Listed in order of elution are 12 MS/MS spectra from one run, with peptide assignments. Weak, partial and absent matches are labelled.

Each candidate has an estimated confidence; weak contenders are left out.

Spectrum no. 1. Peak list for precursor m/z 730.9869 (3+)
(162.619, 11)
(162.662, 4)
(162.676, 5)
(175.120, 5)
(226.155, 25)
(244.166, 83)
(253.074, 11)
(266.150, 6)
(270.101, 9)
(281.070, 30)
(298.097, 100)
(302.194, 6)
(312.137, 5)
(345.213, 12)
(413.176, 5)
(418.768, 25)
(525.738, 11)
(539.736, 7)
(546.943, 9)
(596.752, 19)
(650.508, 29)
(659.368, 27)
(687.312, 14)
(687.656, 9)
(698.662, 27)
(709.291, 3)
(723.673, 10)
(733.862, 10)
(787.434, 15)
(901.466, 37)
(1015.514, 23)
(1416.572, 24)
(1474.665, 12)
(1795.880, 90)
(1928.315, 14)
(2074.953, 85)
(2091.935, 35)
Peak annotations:
y2: 244.17
y3: 345.21
y6: 659.37
y7: 787.43
y8: 901.47
y9: 1015.51
b2: 298.10
y2-H2O: 226.16
y16-H3PO4: 1795.88
b9-H3PO4 2+: 539.74
b10-H3PO4 2+: 596.75
a2: 270.10
Possible sequences:
1) C[Carbamidomethyl]HPKEDES[Phospho]LNNQNSLTPK (prob. 0.90)
From protein: Chondroitin sulfate proteoglycan 5b isoform X1 (cspg5b, A0A6P6RIY3)

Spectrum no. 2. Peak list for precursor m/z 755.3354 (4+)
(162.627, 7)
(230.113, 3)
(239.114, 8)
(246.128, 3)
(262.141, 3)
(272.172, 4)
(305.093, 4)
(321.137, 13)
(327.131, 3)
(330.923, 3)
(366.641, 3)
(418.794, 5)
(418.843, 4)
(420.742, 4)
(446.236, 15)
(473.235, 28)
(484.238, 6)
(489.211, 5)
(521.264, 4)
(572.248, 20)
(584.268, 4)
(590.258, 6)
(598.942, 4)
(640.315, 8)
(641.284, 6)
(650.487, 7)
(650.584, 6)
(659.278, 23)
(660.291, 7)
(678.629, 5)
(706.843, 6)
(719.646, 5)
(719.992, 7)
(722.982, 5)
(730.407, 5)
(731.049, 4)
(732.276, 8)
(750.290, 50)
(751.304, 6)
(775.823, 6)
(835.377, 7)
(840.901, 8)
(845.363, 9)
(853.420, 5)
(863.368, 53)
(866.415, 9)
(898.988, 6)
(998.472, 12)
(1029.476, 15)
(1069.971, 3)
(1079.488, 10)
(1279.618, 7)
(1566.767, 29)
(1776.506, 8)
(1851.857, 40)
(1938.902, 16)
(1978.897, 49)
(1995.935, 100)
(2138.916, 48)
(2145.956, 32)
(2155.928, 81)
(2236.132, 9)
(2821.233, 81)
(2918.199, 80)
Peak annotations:
y2: 262.14
y4: 473.24
y9: 866.42
y10: 1029.48
y12: 1279.62
y12 2+: 640.32
y15: 1566.77
y16 2+: 840.90
y18: 1851.86
y19: 1938.90
y20: 1995.94
y20 2+: 998.47
y21: 2155.93
b2: 239.11
b4: 489.21
b5: 590.26
b6: 750.29
b7: 863.37
y6-NH3: 584.27
y20-NH3: 1978.90
y21-NH3: 2138.92
y21-NH3 2+: 1069.97
b5-H2O: 572.25
b6-H2O: 732.28
b6-H2O 2+: 366.64
b7-H2O: 845.36
a7: 835.38
internal C[Carbamidomethyl]GS: 305.09
internal PND: 327.13
Possible sequences:
1) HTSYTC[Carbamidomethyl]IC[Carbamidomethyl]GSGNNSSILHYGHAGAPNDK (prob. 0.99)
From protein: Xaa-Pro dipeptidase (LOC113118101, A0A6P6RBH2)

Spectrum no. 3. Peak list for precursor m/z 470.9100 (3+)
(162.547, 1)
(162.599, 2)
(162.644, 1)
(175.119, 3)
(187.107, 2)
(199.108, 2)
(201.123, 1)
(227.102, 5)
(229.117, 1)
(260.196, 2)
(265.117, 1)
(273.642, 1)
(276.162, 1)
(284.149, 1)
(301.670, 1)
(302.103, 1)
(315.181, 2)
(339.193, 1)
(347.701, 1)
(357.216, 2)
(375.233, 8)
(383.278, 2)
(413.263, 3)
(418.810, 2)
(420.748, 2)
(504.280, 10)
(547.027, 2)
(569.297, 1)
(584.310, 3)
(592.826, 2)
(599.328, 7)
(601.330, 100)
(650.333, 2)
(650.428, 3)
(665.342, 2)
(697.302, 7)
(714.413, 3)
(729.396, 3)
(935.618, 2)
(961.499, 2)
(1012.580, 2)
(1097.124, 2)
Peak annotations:
y1: 175.12
y2: 276.16
y3: 375.23
y4: 504.28
y5: 601.33
y6: 714.41
b5: 697.30
y5-NH3: 584.31
y10-H3PO4 2+: 592.83
b2-NH3: 199.11
b5-H3PO4: 599.33
internal VT: 201.12
internal PE: 227.10
internal EV: 229.12
internal WK: 315.18
Possible sequences:
1) KSS[Phospho]WKIPEVTR (prob. 0.65)
2) KS[Phospho]SWKIPEVTR (prob. 0.30)
Too few site-determining ions to place the modification firmly.

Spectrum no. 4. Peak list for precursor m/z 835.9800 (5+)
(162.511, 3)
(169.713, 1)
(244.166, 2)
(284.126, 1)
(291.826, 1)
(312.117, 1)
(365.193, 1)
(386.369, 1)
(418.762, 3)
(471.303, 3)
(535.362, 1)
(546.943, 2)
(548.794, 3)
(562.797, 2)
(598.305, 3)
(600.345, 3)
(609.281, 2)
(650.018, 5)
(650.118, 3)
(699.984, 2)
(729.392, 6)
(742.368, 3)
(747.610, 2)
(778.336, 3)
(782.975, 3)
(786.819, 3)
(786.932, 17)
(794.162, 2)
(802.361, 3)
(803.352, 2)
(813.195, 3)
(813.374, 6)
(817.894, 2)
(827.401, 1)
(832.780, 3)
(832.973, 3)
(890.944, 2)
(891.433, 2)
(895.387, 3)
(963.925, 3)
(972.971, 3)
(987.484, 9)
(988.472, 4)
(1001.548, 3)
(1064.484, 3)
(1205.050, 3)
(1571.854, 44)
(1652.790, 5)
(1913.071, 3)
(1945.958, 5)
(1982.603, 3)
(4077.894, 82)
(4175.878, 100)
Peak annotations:
y2: 244.17
y4: 471.30
y5: 600.35
y6: 729.39
y6 2+: 365.19
y8: 987.48
y10 2+: 609.28
b10 2+: 562.80
b11 2+: 598.31
y15-H3PO4 2+: 895.39
y16-H3PO4 2+: 963.93
b16-H2O: 1652.79
b16-NH3 2+: 827.40
precursor: 4175.88
Possible sequences:
1) LGPGEKYELHAGTESTPSVVVHVC[Carbamidomethyl]ES[Phospho]DTEEEEEARPK (prob. 0.50)
2) LGPGEKYELHAGTEST[Phospho]PSVVVHVC[Carbamidomethyl]ESDTEEEEEARPK (prob. 0.20)
3) LGPGEKYELHAGTES[Phospho]TPSVVVHVC[Carbamidomethyl]ESDTEEEEEARPK (prob. 0.10)
Too few site-determining ions to place the modification firmly.

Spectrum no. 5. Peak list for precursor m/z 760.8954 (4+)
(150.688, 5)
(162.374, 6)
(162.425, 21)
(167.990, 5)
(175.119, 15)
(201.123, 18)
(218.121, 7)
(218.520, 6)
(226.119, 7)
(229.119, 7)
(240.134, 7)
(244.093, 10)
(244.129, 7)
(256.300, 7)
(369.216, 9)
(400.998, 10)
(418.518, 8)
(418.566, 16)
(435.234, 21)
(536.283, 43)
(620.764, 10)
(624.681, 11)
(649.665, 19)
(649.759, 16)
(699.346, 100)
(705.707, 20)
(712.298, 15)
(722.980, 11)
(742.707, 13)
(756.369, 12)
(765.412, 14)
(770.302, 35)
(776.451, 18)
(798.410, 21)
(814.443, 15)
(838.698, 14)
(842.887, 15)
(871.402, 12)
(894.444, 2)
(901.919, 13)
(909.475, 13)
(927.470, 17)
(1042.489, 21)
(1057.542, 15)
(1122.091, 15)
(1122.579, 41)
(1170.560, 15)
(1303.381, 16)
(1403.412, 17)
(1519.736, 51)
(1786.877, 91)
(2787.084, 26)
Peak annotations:
y1: 175.12
y3: 435.23
y3 2+: 218.12
y4: 536.28
y5: 699.35
y6: 798.41
y7: 927.47
y8: 1042.49
y9: 1170.56
y12 2+: 756.37
b2: 244.13
b13 2+: 765.41
b18 2+: 1057.54
b19 2+: 1122.09
y15-H2O: 1786.88
y15-NH3 2+: 894.44
b2-H2O: 226.12
b9-NH3: 1122.58
internal VE-CO: 201.12
internal VE: 229.12
internal QD: 244.09
Possible sequences:
1) DKELQIHFKPGHVELVQDEVYTPYR (prob. 0.90)
From protein: Methionine adenosyltransferase 2 subunit beta (mat2b, A0A6P6M0P4)

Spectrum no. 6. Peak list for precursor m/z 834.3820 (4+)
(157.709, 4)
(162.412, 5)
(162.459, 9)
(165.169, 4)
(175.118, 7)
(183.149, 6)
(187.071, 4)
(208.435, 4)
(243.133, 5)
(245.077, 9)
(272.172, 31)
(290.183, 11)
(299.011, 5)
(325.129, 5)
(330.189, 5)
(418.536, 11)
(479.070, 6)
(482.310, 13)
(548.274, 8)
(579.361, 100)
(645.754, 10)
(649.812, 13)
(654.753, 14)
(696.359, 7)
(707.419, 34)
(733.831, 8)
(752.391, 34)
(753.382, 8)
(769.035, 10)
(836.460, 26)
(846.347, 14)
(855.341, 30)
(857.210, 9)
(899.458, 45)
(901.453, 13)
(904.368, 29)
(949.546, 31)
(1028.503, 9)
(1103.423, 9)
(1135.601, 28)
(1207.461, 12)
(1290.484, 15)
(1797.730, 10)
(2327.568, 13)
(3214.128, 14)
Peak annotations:
y1: 175.12
y2: 272.17
y4: 482.31
y5: 579.36
y5 2+: 290.18
y6: 707.42
y7: 836.46
y8: 949.55
y10: 1135.60
b9: 1207.46
b10 2+: 654.75
b15 2+: 904.37
b10-H2O: 1290.48
b10-H2O 2+: 645.75
internal GE: 187.07
internal EL: 243.13
Possible sequences:
1) IRHC[Carbamidomethyl]S[Phospho]QSEETPSSEVFSASGELEQPPLPR (prob. 0.45)
2) IRHC[Carbamidomethyl]SQS[Phospho]EETPSSEVFSASGELEQPPLPR (prob. 0.40)
Too few site-determining ions to place the modification firmly.

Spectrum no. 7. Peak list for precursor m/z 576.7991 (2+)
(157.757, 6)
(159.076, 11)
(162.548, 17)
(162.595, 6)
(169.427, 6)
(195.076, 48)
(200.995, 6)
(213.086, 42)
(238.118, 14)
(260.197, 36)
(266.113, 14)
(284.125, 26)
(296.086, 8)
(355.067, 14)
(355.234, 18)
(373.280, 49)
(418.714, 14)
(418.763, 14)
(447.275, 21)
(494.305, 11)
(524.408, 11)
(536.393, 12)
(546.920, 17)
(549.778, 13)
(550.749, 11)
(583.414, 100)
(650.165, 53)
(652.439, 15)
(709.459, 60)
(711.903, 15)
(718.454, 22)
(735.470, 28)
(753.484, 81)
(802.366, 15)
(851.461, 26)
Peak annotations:
y2: 260.20
y3: 373.28
y5: 583.41
y7: 851.46
y6-H3PO4: 652.44
y7-H3PO4: 753.48
b2-H2O: 213.09
b3-H2O: 284.13
internal SA: 159.08
Possible sequences:
1) [Acetyl]-TSATS[Phospho]PILLK (prob. 0.95)
From protein: Catenin alpha-2 (LOC113093272, A0A6P6P1E8)

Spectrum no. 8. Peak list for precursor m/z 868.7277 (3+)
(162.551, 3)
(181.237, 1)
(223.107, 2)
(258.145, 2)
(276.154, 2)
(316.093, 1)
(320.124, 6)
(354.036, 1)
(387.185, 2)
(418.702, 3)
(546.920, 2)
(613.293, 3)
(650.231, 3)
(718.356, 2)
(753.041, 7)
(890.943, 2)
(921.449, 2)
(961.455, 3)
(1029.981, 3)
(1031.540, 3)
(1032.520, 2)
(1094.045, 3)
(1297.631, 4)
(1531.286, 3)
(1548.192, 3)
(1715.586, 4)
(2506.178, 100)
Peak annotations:
y2: 276.15
y6: 718.36
y9: 1031.54
y11: 1297.63
y19 2+: 1094.05
y2-H2O: 258.15
y3-H2O: 387.19
y16-NH3 2+: 921.45
b3-H3PO4: 320.12
Possible sequences:
1) S[Phospho]YSEAKDIIGYHEAEIEALEEK (prob. 0.30)
2) SYS[Phospho]EAKDIIGYHEAEIEALEEK (prob. 0.25)
Too few site-determining ions to place the modification firmly.

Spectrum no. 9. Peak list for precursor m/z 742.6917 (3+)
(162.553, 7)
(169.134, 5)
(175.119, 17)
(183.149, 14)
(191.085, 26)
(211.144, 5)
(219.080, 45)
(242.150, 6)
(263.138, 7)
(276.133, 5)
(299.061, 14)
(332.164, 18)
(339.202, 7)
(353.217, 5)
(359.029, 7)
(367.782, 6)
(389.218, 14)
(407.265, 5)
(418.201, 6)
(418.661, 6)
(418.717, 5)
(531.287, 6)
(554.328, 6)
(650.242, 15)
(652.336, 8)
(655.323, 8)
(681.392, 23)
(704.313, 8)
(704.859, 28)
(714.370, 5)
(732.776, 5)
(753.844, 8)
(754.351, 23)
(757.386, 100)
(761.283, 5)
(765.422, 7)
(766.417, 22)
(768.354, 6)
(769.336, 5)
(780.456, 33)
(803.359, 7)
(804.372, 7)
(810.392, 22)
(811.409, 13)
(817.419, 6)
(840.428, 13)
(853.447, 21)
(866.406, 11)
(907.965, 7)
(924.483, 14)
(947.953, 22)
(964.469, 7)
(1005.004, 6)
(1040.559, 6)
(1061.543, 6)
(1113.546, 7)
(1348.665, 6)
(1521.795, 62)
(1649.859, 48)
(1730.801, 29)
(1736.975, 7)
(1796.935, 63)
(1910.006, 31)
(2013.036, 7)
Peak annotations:
y1: 175.12
y3: 418.20
y4: 531.29
y6: 757.39
y11 2+: 704.31
y12 2+: 753.84
y13 2+: 810.39
y15 2+: 947.95
b2: 219.08
b3: 332.16
y7-H3PO4: 840.43
y11-H3PO4 2+: 655.32
y12-H3PO4 2+: 704.86
y13-H3PO4: 1521.80
y14-H3PO4: 1649.86
y14-NH3: 1730.80
y15-H3PO4: 1796.94
y16-H3PO4: 1910.01
a2: 191.09
internal QL: 242.15
internal FQ: 276.13
internal LFQ: 389.22
Possible sequences:
1) SMLFQLVTRPDT[Phospho]PELQDR (prob. 0.95)
From protein: Syntaxin-12 (LOC113060037, A0A6P6LJ22)

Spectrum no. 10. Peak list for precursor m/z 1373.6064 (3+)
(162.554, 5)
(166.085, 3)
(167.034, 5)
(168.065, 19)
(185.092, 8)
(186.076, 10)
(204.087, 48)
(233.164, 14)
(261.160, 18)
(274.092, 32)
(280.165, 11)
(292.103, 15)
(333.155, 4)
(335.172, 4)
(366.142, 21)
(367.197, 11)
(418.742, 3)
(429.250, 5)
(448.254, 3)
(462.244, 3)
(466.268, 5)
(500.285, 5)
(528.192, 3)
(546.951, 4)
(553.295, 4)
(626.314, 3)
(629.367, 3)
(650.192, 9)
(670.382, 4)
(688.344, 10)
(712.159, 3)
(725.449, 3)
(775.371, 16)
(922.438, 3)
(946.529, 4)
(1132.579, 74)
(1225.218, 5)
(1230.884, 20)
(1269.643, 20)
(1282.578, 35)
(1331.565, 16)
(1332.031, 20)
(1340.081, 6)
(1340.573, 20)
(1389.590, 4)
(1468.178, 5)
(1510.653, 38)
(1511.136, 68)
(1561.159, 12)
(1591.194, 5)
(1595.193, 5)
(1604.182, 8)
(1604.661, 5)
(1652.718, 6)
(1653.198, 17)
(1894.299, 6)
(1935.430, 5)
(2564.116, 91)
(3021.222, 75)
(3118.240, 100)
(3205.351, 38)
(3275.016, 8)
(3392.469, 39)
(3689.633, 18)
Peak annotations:
y3: 462.24
y5: 688.34
y6: 775.37
y7: 922.44
y9: 1132.58
y10: 1269.64
y20 2+: 1331.57
y23: 3021.22
y24: 3118.24
y31 2+: 1894.30
b2: 261.16
b4: 429.25
b6: 629.37
y10-H2O 2+: 626.31
y20-H3PO4: 2564.12
y20-H3PO4 2+: 1282.58
y21-H3PO4 2+: 1340.08
y24-H3PO4 2+: 1510.65
y27-H3PO4 2+: 1653.20
y28-H3PO4: 3392.47
y31-H3PO4: 3689.63
a2: 233.16
internal PS: 185.09
Possible sequences:
1) FLAPSISVSVPEDDPYHS[Phospho]DEEYYEHPLFSPEWTR (prob. 0.90)

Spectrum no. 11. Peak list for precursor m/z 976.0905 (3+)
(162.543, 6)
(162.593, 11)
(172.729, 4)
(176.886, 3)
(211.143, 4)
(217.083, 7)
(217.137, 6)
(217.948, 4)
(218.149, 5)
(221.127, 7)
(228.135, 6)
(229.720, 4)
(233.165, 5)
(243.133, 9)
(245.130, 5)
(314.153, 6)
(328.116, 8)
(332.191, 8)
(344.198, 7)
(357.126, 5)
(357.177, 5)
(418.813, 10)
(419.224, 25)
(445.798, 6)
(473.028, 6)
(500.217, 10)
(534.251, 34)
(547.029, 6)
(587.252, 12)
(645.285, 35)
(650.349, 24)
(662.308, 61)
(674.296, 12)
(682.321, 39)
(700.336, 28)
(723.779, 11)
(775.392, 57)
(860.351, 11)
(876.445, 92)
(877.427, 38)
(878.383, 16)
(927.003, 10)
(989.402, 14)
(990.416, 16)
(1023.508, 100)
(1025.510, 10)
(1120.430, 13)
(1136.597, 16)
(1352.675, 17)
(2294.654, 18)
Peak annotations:
y2: 218.15
y3: 332.19
y4: 419.22
y5: 534.25
y6: 662.31
y7: 775.39
y8: 876.45
y9: 1023.51
y10: 1136.60
y12: 1352.68
b2: 245.13
y6-NH3: 645.29
b3-H3PO4: 314.15
b5-H3PO4: 500.22
b6-H3PO4: 587.25
b7-H3PO4: 700.34
b9-H3PO4: 989.40
a2: 217.14
internal ES: 217.08
internal NL: 228.14
internal LE: 243.13
internal NLE: 357.18
Possible sequences:
1) MLS[Phospho]EGSIC[Carbamidomethyl]EMNLESELFTLQDSNAK (prob. 0.70)
2) MLSEGS[Phospho]IC[Carbamidomethyl]EMNLESELFTLQDSNAK (prob. 0.30)
Too few site-determining ions to place the modification firmly.
From protein: Homer protein homolog 3-like isoform X1 (LOC113111933, A0A6P6QH91)

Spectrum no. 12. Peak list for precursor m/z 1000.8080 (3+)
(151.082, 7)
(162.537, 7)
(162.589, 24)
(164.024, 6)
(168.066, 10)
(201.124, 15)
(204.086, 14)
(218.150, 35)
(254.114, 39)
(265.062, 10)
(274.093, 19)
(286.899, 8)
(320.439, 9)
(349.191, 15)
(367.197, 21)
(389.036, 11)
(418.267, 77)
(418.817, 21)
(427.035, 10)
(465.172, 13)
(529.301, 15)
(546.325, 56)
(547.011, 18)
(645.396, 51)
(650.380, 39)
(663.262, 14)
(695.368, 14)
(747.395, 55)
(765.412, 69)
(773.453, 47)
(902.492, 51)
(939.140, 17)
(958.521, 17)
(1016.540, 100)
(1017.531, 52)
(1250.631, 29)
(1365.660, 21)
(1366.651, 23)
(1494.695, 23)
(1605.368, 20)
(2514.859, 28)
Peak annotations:
y2: 218.15
y4: 418.27
y5: 546.33
y6: 645.40
y7: 773.45
y8: 902.49
y9: 1016.54
y11: 1250.63
y12: 1365.66
y13: 1494.70
b2: 265.06
b4: 465.17
b6: 663.26
y2-NH3: 201.12
y5-NH3: 529.30
b3-H3PO4: 254.11
b4-H3PO4: 367.20
b8-H3PO4: 765.41
Possible sequences:
1) S[Phospho]PSLPTTVGGSLTDLEDSFNEQVQSLAK (prob. 0.80)
2) SPS[Phospho]LPTTVGGSLTDLEDSFNEQVQSLAK (prob. 0.15)
Too few site-determining ions to place the modification firmly.

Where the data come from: Biological source: Carassius carassius. The study asks how protein phosphorylation in the brain and liver of the anoxia-tolerant crucian carp changes during anoxia and reoxygenation. Fish were kept 5 days in normoxia, 5 days in anoxia, or 5 days in anoxia followed by 1 day of reoxygenation, and phosphopeptides were quantified label-free. This deposit holds only brain runs. Protease for the digest: trypsin. Instrument used: Q Exactive.